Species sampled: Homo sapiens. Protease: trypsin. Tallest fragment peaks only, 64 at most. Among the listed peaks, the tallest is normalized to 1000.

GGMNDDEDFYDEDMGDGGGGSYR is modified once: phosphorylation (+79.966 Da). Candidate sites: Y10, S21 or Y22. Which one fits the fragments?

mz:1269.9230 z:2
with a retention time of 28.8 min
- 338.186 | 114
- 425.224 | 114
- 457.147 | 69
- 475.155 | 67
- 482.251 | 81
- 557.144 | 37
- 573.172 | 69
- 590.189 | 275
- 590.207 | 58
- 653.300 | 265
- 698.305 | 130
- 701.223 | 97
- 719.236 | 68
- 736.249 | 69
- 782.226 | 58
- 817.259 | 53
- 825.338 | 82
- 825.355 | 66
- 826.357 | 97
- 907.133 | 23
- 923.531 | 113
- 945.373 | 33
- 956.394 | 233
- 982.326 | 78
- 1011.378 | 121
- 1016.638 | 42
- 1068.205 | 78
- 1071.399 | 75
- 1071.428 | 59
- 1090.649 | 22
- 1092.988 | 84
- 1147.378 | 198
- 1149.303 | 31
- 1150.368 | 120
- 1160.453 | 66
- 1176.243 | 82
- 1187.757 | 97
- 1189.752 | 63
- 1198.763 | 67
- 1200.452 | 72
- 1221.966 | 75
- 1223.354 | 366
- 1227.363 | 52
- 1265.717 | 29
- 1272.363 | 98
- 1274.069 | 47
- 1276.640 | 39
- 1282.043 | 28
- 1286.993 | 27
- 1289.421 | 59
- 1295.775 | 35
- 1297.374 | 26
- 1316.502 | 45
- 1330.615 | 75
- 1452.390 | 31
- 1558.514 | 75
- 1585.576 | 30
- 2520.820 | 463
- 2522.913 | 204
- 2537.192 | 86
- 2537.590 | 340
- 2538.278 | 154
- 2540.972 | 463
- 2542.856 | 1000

A modification at Y10 accounts for y7 at 653.300, y10 at 956.394 and y12 at 1200.452, whereas one at S21 does not. Take y2 at 338.186, y7 at 653.300 and y10 at 956.394: this evidence fits Y10 and not Y22. The modification is located at Y10, i.e. GGMNDDEDFY[Phospho]DEDMGDGGGGSYR.

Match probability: 99%
Ion assignments: y2 (338.186), b5-H2O (457.147), b5 (475.155), b6 (590.189), y7 (653.300), b7-H2O (701.223), b7 (719.236), y9 (825.355), y10 (956.394), y11 (1071.428), y20++ (1147.378), y12 (1200.452), y14 (1558.514)